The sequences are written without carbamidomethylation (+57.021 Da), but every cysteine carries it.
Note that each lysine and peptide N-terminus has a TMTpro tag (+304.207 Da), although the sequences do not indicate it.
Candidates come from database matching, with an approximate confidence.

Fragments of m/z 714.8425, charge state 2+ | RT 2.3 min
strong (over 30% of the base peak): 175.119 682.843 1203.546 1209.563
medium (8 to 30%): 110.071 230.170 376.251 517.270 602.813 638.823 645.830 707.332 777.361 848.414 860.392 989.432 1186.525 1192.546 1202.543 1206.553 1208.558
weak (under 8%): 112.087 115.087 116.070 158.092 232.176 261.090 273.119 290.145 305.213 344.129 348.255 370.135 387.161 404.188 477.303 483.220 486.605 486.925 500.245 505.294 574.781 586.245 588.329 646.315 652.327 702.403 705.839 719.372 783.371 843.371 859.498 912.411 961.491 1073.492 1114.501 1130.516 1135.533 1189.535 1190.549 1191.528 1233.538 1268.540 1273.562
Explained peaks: 175.119 = y(1) +R, 290.145 = y(2) +D, 404.188 = y(3) +N, 517.270 = y(4) +L, 646.315 = y(5) +E, 777.361 = y(6) +M, 376.251 = b(1) +A, 505.294 = b(2) +E, 652.327 = b(3) +M[Oxidation], 783.371 = b(4) +M, 912.411 = b(5) +E, 158.092 = y(1)-NH3, 273.119 = y(2)-NH3, 387.161 = y(3)-NH3, 500.245 = y(4)-NH3, 860.392 = y(7)-CH4SO, 989.432 = y(8)-CH4SO, 588.329 = b(3)-CH4SO, 719.372 = b(4)-CH4SO, 848.414 = b(5)-CH4SO, 961.491 = b(6)-CH4SO, 348.255 = a(1), 477.303 = a(2), 682.843 = prec-CH4SO++, 705.839 = prec-H2O++, 112.087 = Imm-R-NH3, 305.213 = cleaved tag
Shortlist:
- AEM[Oxidation]MELNDR	0.99
Mods: oxidation on M3
Mass error: -0.3 ppm
Intensity explained: 50%
Cleavages seen: 8 of 8
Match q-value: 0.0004
Taxon: Homo sapiens
Order taken from the database: none

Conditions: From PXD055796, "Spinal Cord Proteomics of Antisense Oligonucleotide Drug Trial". Sample species: Homo sapiens. Proteolysis was carried out with trypsin. Spectra were recorded on Orbitrap Astral using HCD fragmentation.